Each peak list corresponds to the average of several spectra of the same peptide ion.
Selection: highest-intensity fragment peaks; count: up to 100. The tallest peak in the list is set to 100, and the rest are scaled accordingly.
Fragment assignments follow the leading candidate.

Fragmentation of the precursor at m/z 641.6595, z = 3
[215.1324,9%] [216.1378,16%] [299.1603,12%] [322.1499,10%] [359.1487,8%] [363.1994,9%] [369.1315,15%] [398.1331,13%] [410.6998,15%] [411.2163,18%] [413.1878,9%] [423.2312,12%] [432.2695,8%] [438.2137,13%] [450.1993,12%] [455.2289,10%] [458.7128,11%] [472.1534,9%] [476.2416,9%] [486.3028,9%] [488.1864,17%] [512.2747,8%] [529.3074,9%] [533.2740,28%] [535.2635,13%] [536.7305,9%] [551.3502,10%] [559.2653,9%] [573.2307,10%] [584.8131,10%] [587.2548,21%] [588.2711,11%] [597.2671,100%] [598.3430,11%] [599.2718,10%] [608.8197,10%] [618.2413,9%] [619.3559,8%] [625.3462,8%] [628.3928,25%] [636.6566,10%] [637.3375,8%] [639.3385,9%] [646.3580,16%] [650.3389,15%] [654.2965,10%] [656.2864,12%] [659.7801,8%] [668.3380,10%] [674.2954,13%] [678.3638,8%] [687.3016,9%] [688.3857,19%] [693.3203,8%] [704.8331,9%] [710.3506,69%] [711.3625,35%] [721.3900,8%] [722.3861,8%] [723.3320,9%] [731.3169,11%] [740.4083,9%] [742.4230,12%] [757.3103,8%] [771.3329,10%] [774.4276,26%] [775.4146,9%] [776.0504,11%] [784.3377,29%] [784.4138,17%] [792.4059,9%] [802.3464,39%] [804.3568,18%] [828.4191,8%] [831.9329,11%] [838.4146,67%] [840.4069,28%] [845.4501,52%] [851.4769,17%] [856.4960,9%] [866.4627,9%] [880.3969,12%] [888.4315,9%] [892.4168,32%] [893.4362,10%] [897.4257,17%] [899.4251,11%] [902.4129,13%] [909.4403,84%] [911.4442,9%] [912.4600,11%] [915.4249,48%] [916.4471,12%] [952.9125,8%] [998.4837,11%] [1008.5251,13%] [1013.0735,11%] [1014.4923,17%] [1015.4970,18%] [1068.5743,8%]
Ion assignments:
y2 +M(+15.99)R: 322.15
y3 +Q: 450.20
y4 +F: 597.27
y5 +L: 710.35
y6 +Q: 838.41
y7 +A: 909.44
y7++: 455.23
y8 +V: 1008.53
y10++ +QL: 625.35
y15++: 911.44
b3 +TEQ: 359.15
b4 +Q(+0.98): 488.19
b5 +V: 587.25
b6 +S: 674.30
b7 +Q: 802.35
b8 +L: 915.42
b9 +V: 1014.49
y4-CH4SO: 533.27
y5-CH4SO: 646.36
y5-NH3: 693.32
y7-CH4SO: 845.45
y7-NH3: 892.42
y7-CH4SO++: 423.23
b6-H2O: 656.29
b7-H2O: 784.34
b8-H2O: 897.43
a5: 559.27
int. VAQ: 299.16
y5 isotope: 711.36
b9 isotope: 1015.50
Leading candidate: TEQQ(+0.98)VSQLVAQLFQM(+15.99)R, 0.90; TEQ(+0.98)QVSQLVAQLFQM(+15.99)R, 0.10
These differ only in where the modification sits.
Modified residues: deamidation on Q4 and oxidation on M15; Calculated monoisotopic mass: 1921.9568 Da; Bonds covered: 13 of 15

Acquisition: Derived from Zea mays. These are CID spectra.